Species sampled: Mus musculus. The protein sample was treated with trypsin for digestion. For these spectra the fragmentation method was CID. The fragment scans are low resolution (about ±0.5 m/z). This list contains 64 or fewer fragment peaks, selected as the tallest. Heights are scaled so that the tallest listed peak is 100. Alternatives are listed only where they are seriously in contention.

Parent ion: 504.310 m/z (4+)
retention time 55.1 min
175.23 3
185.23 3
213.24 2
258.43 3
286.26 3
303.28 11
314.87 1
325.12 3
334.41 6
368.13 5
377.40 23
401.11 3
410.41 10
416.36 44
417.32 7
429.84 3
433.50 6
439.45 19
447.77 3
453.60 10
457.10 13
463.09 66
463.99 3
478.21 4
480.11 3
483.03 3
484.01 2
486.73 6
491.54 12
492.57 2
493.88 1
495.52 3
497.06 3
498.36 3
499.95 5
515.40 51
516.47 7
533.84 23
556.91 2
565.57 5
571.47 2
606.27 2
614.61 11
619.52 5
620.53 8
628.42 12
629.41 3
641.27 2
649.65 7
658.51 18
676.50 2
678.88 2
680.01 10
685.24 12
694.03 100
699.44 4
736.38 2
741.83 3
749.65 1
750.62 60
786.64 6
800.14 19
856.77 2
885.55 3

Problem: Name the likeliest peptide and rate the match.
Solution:
1. (+229.16)-RK(+229.16)QEEVSAIVIQR, probability 0.99

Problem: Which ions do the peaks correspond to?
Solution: 175.23 (y1); 286.26 (y2-NH3); 303.28 (y2); 410.41 (b6^3+); 416.36 (y3); 417.32 (y3 13C); 439.45 (b7^3+); 463.09 (b8^3+); 498.36 (y4-NH3); 515.40 (y4); 516.47 (y4 13C); 533.84 (b10^3+); 628.42 (y5); 629.41 (y5 13C); 658.51 (b7^2+); 685.24 (b8-H2O^2+); 694.03 (b8^2+); 699.44 (y6); 750.62 (b9^2+); 786.64 (y7); 800.14 (b10^2+); 885.55 (y8)

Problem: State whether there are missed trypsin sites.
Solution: 2, located after R1 and K2.

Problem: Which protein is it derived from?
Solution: Sodium channel protein type 2 subunit alpha (Scn2a, B1AWN6), residues 1903 to 1915.